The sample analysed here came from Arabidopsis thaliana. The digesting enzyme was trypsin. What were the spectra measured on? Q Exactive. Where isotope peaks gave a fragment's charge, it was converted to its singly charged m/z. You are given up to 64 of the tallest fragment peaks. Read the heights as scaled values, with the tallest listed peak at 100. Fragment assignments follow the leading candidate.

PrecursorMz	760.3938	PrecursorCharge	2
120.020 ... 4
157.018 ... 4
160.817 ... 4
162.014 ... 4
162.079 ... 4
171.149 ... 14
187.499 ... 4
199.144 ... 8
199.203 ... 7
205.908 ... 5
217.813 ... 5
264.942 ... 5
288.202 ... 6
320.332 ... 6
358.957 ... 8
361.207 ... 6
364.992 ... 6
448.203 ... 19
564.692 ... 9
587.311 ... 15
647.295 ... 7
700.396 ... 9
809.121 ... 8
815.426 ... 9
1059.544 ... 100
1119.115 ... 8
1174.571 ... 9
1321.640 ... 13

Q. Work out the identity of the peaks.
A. 171.149 a(2); 199.144 b(2); 288.202 y(2); 587.311 y(5); 700.396 y(6); 815.426 y(7); 1059.544 y(9); 1174.571 y(10); 1321.640 y(11)

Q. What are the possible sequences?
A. VVFDPFDLPSDIR - 0.99

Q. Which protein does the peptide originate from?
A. Mediator of RNA polymerase II transcription subunit 16 (MED16, F4JGZ1), residues 561 to 573 (not unique: other genes encoding it, 3).